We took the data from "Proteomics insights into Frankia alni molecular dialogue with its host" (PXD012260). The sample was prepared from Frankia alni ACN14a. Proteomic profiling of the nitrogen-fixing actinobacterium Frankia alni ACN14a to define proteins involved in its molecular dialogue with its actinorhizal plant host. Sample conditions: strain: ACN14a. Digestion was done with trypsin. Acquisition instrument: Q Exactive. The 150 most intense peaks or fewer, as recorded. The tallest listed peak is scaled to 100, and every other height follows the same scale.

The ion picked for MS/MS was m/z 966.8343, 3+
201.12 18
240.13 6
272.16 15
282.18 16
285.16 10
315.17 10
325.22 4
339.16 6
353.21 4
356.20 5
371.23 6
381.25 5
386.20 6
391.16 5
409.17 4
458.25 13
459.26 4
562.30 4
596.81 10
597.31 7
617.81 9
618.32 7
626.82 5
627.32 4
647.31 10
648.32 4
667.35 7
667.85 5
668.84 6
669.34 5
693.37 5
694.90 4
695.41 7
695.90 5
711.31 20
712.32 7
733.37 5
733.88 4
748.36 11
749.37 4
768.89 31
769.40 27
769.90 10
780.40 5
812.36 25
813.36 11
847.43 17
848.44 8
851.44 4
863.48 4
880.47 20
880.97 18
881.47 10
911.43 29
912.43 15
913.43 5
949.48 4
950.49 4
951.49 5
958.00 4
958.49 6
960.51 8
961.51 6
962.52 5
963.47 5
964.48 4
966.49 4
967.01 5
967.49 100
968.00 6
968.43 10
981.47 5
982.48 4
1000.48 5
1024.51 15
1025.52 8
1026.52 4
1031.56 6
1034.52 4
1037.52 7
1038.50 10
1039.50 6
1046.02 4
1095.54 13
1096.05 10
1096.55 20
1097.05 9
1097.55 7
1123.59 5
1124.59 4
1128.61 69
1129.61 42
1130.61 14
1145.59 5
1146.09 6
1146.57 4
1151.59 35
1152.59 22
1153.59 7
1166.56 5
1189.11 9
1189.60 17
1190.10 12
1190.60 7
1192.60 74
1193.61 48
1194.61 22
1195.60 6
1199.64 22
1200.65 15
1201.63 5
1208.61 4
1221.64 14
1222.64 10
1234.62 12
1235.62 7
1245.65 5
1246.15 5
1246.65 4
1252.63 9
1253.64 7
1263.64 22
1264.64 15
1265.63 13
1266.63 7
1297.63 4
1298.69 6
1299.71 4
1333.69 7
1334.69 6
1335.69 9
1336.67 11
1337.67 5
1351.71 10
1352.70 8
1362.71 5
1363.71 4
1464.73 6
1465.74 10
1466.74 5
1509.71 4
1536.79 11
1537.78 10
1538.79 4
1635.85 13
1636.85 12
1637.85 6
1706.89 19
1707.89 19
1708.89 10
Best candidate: TVAVEWASHGITVNAVAPAIVTPM[Oxidation]YER
Estimated confidence: confident, 99%
PTMs: oxidation on M24
Theoretical neutral mass: 2897.4746 Da
Share of listed intensity explained: 68%
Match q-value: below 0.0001
Taxon: Frankia alni
Observed mass: 2897.481 Da
Stretches of unproven order: T1-V2, E5-H9, P23-R27
Explained peaks: y5 711.31 | y6 812.36 | y7 911.43 | y8 1024.51 | y9 1095.54 | y10 1192.60 | y10++ 596.81 | y11 1263.64 | y12 1362.71 | b2 201.12 | b3 272.16 | b4 371.23 | b9 981.47 | b10 1038.50 | b11 1151.59 | b12 1252.63 | b12++ 626.82 | b13 1351.71 | b14 1465.74 | b14++ 733.37 | b15 1536.79 | b15++ 768.89 | b16 1635.85 | b17 1706.89 | y5-CH4SO 647.31 | y6-CH4SO 748.36 | y7-CH4SO 847.43 | y8-CH4SO 960.51 | y9-CH4SO 1031.56 | y10-CH4SO 1128.61 | y11-CH4SO 1199.64 | b4-H2O 353.21 | b9-H2O 963.47 | b12-H2O 1234.62 | b12-H2O++ 617.81 | b13-H2O 1333.69 | b13-H2O++ 667.35 | a11 1123.59 | internal APA 240.13 | internal PAI 282.18 | internal VNA 285.16 | internal TVN 315.17 | internal NAVA 356.20 | internal PAIV 381.25 | internal TVNA 386.20 | y10++ 13C 597.31 | b12-H2O++ 13C 618.32 | b12++ 13C 627.32 | y5-CH4SO 13C 648.32 | b13-H2O++ 13C 667.85 | y5 13C 712.32 | b14++ 13C 733.88 | y6-CH4SO 13C 749.37 | b15++ 13C 769.40 | b15++ 13C2 769.90 | y6 13C 813.36 | y7-CH4SO 13C 848.44 | y7 13C 912.43 | y7 13C2 913.43 | y8-CH4SO 13C 961.51 | y8-CH4SO 13C2 962.52 | b9-H2O 13C 964.48 | b9 13C 982.48 | y8 13C 1025.52 | y8 13C2 1026.52 | b10 13C 1039.50 | a11 13C 1124.59 | y10-CH4SO 13C 1129.61 | y10-CH4SO 13C2 1130.61 | b11 13C 1152.59 | b11 13C2 1153.59 | y10 13C 1193.61 | y10 13C2 1194.61 | y10 13C3 1195.60 | y11-CH4SO 13C 1200.65 | b12-H2O 13C 1235.62 | b12 13C 1253.64 | y11 13C 1264.64 | b13-H2O 13C 1334.69 | b13 13C 1352.70 | y12 13C 1363.71 | b14 13C 1466.74 | b15 13C 1537.78 | b15 13C2 1538.79 | b16 13C 1636.85 | b16 13C2 1637.85 | b17 13C 1707.89 | b17 13C2 1708.89